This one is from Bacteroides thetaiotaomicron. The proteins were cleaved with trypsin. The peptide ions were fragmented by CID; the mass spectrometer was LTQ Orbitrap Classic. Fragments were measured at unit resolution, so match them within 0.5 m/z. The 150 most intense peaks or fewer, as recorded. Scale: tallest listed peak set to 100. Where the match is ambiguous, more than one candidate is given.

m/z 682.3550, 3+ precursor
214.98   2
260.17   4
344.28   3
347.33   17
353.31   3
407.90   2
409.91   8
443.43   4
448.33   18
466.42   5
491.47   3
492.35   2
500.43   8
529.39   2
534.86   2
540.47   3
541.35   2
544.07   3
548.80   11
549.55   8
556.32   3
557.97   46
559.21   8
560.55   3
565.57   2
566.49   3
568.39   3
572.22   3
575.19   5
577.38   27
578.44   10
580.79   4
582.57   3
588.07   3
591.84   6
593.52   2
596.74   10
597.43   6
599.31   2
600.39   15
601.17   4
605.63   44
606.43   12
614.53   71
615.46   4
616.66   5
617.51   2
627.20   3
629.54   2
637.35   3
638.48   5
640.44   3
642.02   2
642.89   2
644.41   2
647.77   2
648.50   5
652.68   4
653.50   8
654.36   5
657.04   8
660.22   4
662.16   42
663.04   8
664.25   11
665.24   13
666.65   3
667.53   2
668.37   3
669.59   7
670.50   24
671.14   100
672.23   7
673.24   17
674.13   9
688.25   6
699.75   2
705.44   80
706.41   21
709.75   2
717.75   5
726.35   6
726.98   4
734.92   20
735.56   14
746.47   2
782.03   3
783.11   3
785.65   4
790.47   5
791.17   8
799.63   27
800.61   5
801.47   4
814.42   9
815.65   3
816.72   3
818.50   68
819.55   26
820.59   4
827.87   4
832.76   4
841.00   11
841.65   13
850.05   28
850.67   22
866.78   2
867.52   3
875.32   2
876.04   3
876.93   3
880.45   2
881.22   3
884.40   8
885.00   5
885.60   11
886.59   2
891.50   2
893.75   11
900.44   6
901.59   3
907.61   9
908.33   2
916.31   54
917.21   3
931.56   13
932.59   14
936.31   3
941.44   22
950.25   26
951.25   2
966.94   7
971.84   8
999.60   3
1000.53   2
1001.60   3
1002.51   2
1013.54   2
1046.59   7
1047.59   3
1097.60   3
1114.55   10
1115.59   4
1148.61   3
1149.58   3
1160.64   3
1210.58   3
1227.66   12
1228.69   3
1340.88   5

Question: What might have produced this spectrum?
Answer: LTANREEANDLLQETSLK 0.99

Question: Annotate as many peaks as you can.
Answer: 260.17 -> y2, 347.33 -> y3, 409.91 -> y7 2+, 448.33 -> y4, 548.80 -> b10-H2O 2+, 556.32 -> b5, 557.97 -> b10 2+, 577.38 -> y5, 578.44 -> y5 13C, 614.53 -> b11 2+, 662.16 -> b12-H2O 2+, 671.14 -> b12 2+, 705.44 -> y6, 706.41 -> y6 13C, 734.92 -> b13 2+, 799.63 -> b14 2+, 814.42 -> b7, 818.50 -> y7, 819.55 -> y7 13C, 841.00 -> b15-H2O 2+, 850.05 -> b15 2+, 867.52 -> b8-H2O, 885.60 -> b8, 886.59 -> b8 13C, 893.75 -> b16 2+, 916.31 -> y16 2+, 931.56 -> y8, 950.25 -> b17 2+, 999.60 -> b9, 1046.59 -> y9, 1047.59 -> y9 13C, 1114.55 -> b10, 1115.59 -> b10 13C, 1160.64 -> y10, 1227.66 -> b11, 1228.69 -> b11 13C